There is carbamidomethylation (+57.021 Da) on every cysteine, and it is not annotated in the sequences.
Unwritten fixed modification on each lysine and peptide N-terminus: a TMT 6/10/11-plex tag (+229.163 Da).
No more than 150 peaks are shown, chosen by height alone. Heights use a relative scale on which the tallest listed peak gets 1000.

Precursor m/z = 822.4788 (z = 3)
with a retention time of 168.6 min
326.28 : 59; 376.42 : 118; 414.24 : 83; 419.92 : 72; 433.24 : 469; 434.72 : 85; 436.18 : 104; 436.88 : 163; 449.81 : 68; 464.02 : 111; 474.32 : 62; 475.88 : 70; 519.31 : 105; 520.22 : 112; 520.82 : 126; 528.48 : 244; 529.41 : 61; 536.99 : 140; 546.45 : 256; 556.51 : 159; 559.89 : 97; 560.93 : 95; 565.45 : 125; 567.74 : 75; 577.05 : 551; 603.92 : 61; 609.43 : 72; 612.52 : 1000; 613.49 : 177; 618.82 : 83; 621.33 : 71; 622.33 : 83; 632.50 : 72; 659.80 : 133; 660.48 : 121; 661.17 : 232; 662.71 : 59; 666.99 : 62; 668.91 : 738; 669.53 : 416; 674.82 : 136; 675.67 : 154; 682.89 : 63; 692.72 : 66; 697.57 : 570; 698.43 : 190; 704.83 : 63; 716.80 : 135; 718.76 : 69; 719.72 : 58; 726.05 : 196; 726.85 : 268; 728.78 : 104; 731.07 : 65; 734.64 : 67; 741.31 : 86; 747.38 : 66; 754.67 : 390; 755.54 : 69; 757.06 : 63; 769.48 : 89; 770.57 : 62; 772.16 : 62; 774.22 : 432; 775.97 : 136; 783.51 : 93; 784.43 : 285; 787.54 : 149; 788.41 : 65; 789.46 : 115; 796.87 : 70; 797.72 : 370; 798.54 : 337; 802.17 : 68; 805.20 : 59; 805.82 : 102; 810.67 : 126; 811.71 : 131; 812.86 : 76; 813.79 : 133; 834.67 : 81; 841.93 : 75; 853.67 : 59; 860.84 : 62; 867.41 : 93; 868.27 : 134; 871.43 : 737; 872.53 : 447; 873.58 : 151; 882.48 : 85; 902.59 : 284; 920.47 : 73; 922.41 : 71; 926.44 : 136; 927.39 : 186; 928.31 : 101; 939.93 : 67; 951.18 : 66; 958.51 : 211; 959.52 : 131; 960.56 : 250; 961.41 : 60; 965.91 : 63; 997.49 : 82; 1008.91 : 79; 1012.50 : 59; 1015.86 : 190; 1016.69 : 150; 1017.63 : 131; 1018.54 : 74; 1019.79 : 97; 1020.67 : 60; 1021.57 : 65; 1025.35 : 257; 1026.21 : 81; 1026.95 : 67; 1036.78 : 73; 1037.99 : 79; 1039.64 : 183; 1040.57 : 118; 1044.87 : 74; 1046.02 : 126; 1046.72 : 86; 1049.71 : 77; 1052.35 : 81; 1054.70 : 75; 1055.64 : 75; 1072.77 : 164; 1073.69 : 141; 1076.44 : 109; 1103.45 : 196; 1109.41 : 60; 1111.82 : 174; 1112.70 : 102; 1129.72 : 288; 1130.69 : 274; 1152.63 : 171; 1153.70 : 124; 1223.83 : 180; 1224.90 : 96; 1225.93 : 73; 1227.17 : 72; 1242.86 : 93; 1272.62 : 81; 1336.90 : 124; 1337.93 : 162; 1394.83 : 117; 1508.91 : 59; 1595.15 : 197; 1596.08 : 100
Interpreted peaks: [(376.42, "y1"), (414.24, "b2"), (433.24, "y2"), (536.99, "y9^2"), (546.45, "y3"), (565.45, "y10^2"), (577.05, "b8^2"), (612.52, "b9^2"), (661.17, "y4"), (668.91, "b10^2"), (697.57, "b11^2"), (726.05, "b12^2"), (754.67, "b13^2"), (774.22, "y5"), (797.72, "b14^2"), (871.43, "y6"), (872.53, "y6 M+1"), (926.44, "b6"), (958.51, "y7"), (959.52, "y7 M+1"), (960.56, "b17^2 or y17-H2O^2"), (997.49, "y8-H2O"), (1021.57, "b7-H2O"), (1039.64, "b7"), (1040.57, "b7 M+1"), (1129.72, "y10"), (1152.63, "b8"), (1153.70, "b8 M+1"), (1223.83, "b9"), (1224.90, "b9 M+1"), (1242.86, "y11"), (1336.90, "b10")]
What it could be:
1) ALNPN[Deamidated]WILAIGGGSPIDLGK (prob. 70%)
2) ALN[Deamidated]PNWILAIGGGSPIDLGK (prob. 25%)

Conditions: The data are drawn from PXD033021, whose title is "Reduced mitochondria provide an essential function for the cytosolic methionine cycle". The sample analysed here came from Paratrimastix pyriformis. The study maps the subcellular proteome of the free-living anaerobic flagellate Paratrimastix pyriformis, which has reduced mitochondria, using LOPIT. Differential centrifugation fractions were TMT-labelled, pooled into one multiplex and split into high-pH reversed-phase fractions, to assign proteins to organelles including those of one-carbon folate metabolism. Sample details: material: cells; tmt channels: differential centrifugation subcellular fractions (LOPIT). Protein cleavage by trypsin. Spectra were recorded on Orbitrap Fusion using CID fragmentation. The fragment scans are low resolution (about ±0.5 m/z).